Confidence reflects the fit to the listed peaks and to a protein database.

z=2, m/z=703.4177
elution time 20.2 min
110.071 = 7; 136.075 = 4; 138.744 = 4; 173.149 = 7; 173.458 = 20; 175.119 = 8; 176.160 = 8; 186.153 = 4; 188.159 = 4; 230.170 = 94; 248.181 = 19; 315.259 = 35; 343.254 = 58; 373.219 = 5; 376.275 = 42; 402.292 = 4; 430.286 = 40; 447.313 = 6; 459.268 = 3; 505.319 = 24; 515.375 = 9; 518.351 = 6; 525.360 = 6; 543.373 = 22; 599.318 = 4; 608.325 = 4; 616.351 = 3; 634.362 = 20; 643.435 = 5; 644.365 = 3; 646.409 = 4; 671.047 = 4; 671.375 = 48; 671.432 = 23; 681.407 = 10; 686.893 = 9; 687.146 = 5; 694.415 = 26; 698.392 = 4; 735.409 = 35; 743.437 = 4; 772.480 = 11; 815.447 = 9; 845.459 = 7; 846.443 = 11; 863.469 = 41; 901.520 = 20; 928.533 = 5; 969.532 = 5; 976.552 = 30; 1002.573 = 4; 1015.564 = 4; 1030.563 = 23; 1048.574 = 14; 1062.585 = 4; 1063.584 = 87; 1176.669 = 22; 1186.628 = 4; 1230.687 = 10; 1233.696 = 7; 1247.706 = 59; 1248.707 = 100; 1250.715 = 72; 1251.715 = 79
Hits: {"[TMT6plex]-ISIQTEEK[TMT6plex]": "99%"}
Mods: a TMT 6/10/11-plex tag on the N-terminus and a TMT 6/10/11-plex tag on K8
Monoisotopic mass: 1404.8230 Da
Precursor mass error: -1.5 ppm
Intensity explained: 53%
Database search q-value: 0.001
From protein: Semenogelin-2 (SEMG2, Q02383)
Taxon: Homo sapiens
Peptide ends: one end was not made by the enzyme
Fragment matches: 230.170: intact tag, 315.259: a1+, 343.254: b1+, 376.275: y1+, 402.292: a2+, 430.286: b2+, 505.319: y2+, 515.375: a3+, 525.360: b3-H2O+, 543.373: b3+, 616.351: y3-H2O+, 634.362: y3+, 643.435: a4+, 671.432: b4+, 694.415: precursor-H2O++, 735.409: y4+, 772.480: b5+, 845.459: y5-H2O+, 846.443: y5-NH3+, 863.469: y5+, 901.520: b6+, 976.552: y6+, 1002.573: a7+, 1030.563: b7+, 1063.584: y7+

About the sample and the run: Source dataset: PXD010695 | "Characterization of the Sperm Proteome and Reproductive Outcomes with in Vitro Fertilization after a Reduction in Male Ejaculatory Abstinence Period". Source organism: Homo sapiens. Experimental condition: material: sperm from semen; clinical group: normal. Proteolysis was carried out with trypsin. Instrument: Orbitrap Fusion, HCD.